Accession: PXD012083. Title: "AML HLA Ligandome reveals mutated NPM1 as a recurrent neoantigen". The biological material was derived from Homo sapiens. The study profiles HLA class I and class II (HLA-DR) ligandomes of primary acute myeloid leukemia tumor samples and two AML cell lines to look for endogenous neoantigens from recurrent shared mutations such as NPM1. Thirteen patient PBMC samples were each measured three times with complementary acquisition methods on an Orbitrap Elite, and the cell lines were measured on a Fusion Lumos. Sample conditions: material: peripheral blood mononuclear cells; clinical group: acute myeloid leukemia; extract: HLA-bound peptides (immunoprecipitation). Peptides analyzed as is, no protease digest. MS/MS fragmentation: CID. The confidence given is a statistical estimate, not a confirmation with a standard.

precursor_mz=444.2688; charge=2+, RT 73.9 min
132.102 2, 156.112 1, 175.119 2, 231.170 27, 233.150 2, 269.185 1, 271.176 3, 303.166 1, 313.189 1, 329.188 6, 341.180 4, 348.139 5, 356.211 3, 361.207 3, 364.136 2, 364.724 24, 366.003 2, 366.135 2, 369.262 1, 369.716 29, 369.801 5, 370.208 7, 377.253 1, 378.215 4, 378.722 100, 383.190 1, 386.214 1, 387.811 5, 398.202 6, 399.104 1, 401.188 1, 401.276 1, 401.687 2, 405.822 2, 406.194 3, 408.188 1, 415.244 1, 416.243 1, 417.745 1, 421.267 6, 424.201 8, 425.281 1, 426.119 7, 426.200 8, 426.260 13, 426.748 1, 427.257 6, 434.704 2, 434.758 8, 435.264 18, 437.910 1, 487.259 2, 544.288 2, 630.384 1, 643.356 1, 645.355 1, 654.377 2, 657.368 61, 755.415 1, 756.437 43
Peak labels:
mz,ion
132.102,y1+
231.170,y2+
401.276,y4+
630.384,y6+
386.214,b3+
487.259,b4+
544.288,b5+
657.368,b6+
329.188,b6++
756.437,b7+
378.722,b7++
369.716,b7-H2O++
370.208,b7-NH3++
435.264,parent-H2O++
Putative peptide: TRQTGIVL [confident]
PTMs: none
Calculated monoisotopic mass: 886.5236 Da
Error: -0.6 ppm
Bond coverage: 6 of 7
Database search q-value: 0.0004
Protein: Splicing factor 3B subunit 2 (SF3B2, Q13435)
Organism: Homo sapiens
Measured neutral mass: 886.523 Da
Residues the ladder does not order: T1-R2